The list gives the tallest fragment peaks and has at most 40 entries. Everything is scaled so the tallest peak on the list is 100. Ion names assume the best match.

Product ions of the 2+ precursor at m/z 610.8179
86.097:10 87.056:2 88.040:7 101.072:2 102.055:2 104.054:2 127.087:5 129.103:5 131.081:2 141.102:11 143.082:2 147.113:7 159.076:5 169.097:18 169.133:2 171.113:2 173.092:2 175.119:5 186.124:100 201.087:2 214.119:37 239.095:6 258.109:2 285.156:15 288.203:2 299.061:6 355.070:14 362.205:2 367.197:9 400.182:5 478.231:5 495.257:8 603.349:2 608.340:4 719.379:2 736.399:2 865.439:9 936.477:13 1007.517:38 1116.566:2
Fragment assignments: 147.113 y1, 367.197 y3, 495.257 y4, 608.340 y5, 736.399 y6, 865.439 y7, 936.477 y8, 1007.517 y9, 214.119 b2, 285.156 b3, 129.103 y1-H2O, 478.231 y4-NH3, 719.379 y6-NH3, 87.056 a1, 186.124 a2, 143.082 int AA, 171.113 int VA, 173.092 int AE-CO, 201.087 int AE, 258.109 int EQ, 400.182 int AAEQ, 86.097 L/I immonium, 101.072 Q immonium, 102.055 E immonium
Best candidate: NVAAEQIQGYK, high, 99%
Monoisotopic mass: 1219.6197 Da
Precursor error: +1.3 ppm
Cleavages seen: 8 of 10
From protein: Periplasmic binding protein (Pden_1168, A1B179)
Protein positions: 241-251
Organism: Paracoccus denitrificans
Precursor neutral mass: 1219.621 Da
Residues whose order the peaks leave open: N1-V2, G9-Y10

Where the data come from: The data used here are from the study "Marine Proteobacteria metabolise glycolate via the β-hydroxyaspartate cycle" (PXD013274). Sample: Paracoccus denitrificans PD1222. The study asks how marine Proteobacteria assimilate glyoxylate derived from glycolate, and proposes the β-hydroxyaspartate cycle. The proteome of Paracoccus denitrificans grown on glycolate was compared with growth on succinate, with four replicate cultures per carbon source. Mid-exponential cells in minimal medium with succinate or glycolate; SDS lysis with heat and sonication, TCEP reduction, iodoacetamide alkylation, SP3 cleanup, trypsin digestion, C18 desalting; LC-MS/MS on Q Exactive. Experimental condition: strain: PD1222; material: cells; time: mid-exponential phase; extract: SDS lysate, tryptic peptides (SP3). For digestion, trypsin was used. Instrument = Q Exactive.